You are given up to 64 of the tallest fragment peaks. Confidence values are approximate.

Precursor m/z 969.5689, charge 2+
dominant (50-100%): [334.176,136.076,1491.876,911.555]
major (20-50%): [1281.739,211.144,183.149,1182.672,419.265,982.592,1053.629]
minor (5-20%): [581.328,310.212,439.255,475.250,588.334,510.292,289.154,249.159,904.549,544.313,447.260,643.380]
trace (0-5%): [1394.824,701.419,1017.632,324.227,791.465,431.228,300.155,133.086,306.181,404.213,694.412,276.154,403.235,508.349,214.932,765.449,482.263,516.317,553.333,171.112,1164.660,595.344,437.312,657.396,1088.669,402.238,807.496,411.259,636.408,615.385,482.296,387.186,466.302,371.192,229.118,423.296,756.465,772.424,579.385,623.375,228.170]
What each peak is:
136.076 → imm(Y)
171.112 → b2
183.149 → internal IP-CO
211.144 → internal IP
229.118 → internal VE
276.154 → y2
300.155 → internal VEA
306.181 → a3
310.212 → internal PIV
324.227 → internal IPI
334.176 → b3
371.192 → internal VEAA
387.186 → y3-NH3
404.213 → y3
419.265 → a4
423.296 → internal IPIV
431.228 → internal GYIP
437.312 → internal PLII
439.255 → internal PIVE
447.260 → b4
475.250 → y4
508.349 → internal PLIIA
510.292 → internal PIVEA
516.317 → a5
544.313 → b5
581.328 → internal PIVEAA
588.334 → y5
636.408 → internal PLIIAQ
657.396 → b6
701.419 → y6
756.465 → b7
911.555 → y8
982.592 → y9
1053.629 → y10
1164.660 → y11-H2O
1182.672 → y11
1281.739 → y12
1394.824 → y13
1491.876 → y14
Best hit: LGYIPIVEAAPLIIAQEK
Reliability: almost certain, 99%
Mods: none | Chemical formula: C92H152N20O25 | Calculated monoisotopic mass: 1937.1238 Da | Explained intensity: 89% | Bonds covered: 14 of 17 | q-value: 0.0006 | Species: Synechocystis sp. | Precursor neutral mass: 1937.123 Da | Order not shown by the fragments: L1-G2, P11-L12, E17-K18

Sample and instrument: The origin of the sample is Synechocystis sp. PCC 6803. The study combined ribosome profiling and deep proteomics to identify nested genes in the cyanobacterium Synechocystis sp. PCC 6803. FLAG-tagged proteins, including nested-gene products and their host-gene products, with sfGFP-FLAG as control, were expressed from a rhamnose-inducible plasmid and subjected to anti-FLAG co-immunoprecipitation in triplicate. Experimental condition: strain: PCC 6803; material: cells; genotype: wild type with plasmid pVZ322S expressing Slr1079-3xFLAG; treatment: bait: Slr1079-3xFLAG; time: 24 h after rhamnose induction; medium: CD medium (high-density cultivation); extract: anti-FLAG co-immunoprecipitation eluate. Enzyme: trypsin. The instrument used was Q Exactive HF. Note that fragments of known charge are reported as if singly charged.